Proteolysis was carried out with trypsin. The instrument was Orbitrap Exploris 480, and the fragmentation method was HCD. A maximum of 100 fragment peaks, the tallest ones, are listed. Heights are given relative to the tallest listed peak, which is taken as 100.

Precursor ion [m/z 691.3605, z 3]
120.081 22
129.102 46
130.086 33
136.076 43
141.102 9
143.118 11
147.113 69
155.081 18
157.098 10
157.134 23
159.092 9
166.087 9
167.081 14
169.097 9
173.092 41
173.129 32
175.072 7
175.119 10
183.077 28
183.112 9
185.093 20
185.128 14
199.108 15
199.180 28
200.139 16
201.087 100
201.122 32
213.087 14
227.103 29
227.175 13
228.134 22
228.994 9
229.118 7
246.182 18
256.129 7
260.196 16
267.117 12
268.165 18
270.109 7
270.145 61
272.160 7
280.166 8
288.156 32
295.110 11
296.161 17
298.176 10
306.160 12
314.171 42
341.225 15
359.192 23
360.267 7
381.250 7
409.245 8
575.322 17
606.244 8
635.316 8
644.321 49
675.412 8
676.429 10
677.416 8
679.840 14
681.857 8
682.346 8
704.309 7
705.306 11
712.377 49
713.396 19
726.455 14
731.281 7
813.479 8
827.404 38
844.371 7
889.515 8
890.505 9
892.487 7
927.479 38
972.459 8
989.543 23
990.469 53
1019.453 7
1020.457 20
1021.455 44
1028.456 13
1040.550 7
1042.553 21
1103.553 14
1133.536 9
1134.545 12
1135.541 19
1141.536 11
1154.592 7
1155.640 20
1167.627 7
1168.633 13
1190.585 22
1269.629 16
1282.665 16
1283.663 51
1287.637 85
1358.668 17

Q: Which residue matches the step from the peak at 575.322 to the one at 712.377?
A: A residue mass of 137.059, that of histidine (H), matches the observed gap of 137.055.

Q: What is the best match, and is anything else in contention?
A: EAIISSIAPSIYDHWEIK (confident)

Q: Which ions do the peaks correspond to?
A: 129.102 y1-18, 130.086 y1-17, 136.076 immonium Y, 141.102 internal AP-28, 147.113 y1, 157.098 internal PS-28, 157.134 internal AI-28, 159.092 immonium W, 167.081 internal PS-18, 169.097 internal AP, 173.092 a2, 173.129 internal IS-28, 175.072 internal SS, 183.077 b2-18, 183.112 internal IS-18, 185.093 internal PS, 185.128 internal AI, 199.180 internal II-28, 201.087 b2, 201.122 internal IS, 227.175 internal II, 256.129 internal APS, 260.196 y2, 270.145 internal ISS-18, 272.160 internal SIA, 280.166 internal PSI-18, 288.156 internal ISS, 296.161 b3-18, 298.176 internal PSI, 314.171 b3, 359.192 internal SSIA, 409.245 b4-18, 575.322 y4, 635.316 y10-18^2+, 644.321 y10^2+, 679.840 y11^2+, 712.377 y5, 827.404 y6, 972.459 y7-18, 990.469 y7, 1103.553 y8, 1190.585 y9, 1269.629 y10-18, 1287.637 y10, 1358.668 y11

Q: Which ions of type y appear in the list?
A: y1, y2, y4, y5, y6, y7, y8, y9, y10 and y11.

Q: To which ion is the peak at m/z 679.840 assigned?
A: The peak at m/z 679.840 is assigned to y11^2+, which represents the last 11 residues (APSIYDHWEIK), charge 2+.